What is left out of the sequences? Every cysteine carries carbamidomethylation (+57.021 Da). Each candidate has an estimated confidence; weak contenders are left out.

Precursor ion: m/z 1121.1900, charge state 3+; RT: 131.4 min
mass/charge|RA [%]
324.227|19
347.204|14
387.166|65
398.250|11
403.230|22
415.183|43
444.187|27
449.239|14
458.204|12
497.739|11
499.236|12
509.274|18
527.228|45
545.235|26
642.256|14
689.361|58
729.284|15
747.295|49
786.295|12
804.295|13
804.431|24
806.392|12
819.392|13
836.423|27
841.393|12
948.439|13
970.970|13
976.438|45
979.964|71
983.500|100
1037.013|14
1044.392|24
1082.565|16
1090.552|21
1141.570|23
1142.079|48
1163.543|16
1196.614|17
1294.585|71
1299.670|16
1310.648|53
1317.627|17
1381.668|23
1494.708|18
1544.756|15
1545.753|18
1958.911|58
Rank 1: QFQGTDSGEEPLLPTSESFGGNVFFSAQNAAK at M+1
Assignment confidence: 0.50
Other possibilities: Q[Deamidated]FQGTDSGEEPLLPTSESFGGNVFFSAQNAAK (prob. 0.35)
Protein match: Proliferation marker protein Ki-67 (MKI67, P46013)
Position in protein: 787-818
Species: Homo sapiens
Measured neutral mass: 3360.548 Da (M+1 peak)
Peak labels, taking the likeliest candidate: y9 = 983.500, y19++ = 979.964, b3-NH3 = 387.166, y7 = 689.361, y19 = 1958.911, y13 = 1310.648, b7-NH3 = 747.295, y22++ isotope = 1142.079, int PTSE = 415.183, y8 = 836.423, b4-NH3 = 444.187, b5-NH3 = 545.235, y22++ = 1141.570, y4 = 403.230, int PLL = 324.227, y15 isotope = 1545.753, y11 = 1196.614, y10 = 1082.565, y15 = 1544.756, y8-NH3 = 819.392, y19-H2O++ = 970.970

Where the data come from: The sample comes from Homo sapiens. The sample: material: erythroid cells differentiated from umbilical cord blood; fraction: SCX fraction 4; method: label-free, Q Exactive. Proteins were proteolysed with trypsin. Fragmentation by HCD.